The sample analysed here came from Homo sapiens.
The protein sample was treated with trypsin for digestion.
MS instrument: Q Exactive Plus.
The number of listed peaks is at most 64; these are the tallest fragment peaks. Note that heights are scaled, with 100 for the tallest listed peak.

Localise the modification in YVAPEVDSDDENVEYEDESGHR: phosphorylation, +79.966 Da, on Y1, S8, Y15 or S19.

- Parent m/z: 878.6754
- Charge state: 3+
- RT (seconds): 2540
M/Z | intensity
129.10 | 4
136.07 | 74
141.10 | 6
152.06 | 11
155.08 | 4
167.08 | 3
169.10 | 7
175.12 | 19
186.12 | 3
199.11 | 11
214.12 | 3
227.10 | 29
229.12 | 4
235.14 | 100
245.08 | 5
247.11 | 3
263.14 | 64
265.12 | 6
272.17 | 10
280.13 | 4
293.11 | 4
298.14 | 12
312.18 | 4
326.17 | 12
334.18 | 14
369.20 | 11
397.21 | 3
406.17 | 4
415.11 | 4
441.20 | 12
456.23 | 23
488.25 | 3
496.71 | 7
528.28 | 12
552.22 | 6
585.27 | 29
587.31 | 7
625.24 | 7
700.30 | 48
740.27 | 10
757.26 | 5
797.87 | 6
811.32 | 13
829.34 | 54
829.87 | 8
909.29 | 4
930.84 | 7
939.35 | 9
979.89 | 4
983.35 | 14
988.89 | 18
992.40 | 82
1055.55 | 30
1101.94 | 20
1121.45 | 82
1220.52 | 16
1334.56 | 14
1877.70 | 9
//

Supporting ion data: b2 at 263.14 and b3 at 334.18. Fit: S8, not Y1. The site that agrees with y8 at 992.40, y9 at 1121.45 and y10 at 1220.52 is S8 and not Y15. Checked against y7 at 829.34, y8 at 992.40 and y9 at 1121.45: S8 fits, no fit for S19. S8 carries the modification: YVAPEVDS[Phospho]DDENVEYEDESGHR.

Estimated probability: 0.99
Ions assigned: imm(Y) 136.07, int(AP-CO) 141.10, int(AP) 169.10, y1 175.12, int(NV-CO) 186.12, int(PE-CO) 199.11, int(NV) 214.12, int(PE) 227.10, int(EV) 229.12, a2 235.14, int(DE) 245.08, b2 263.14, int(EY-CO) 265.12, int(APE-H2O) 280.13, int(EY) 293.11, int(APE) 298.14, y2 312.18, int(PEV) 326.17, b3 334.18, y3 369.20, int(VAPE) 397.21, y7-H2O 2+ 406.17, int(PEVD) 441.20, y4 456.23, y8 2+ 496.71, y9-H2O 2+ 552.22, y5 585.27, y6 700.30, y7 829.34, y16-H3PO4 2+ 939.35, y17-H3PO4 2+ 988.89, y8 992.40, y19-H3PO4 2+ 1101.94, y9 1121.45, y10 1220.52, y11 1334.56, y16-H3PO4 1877.70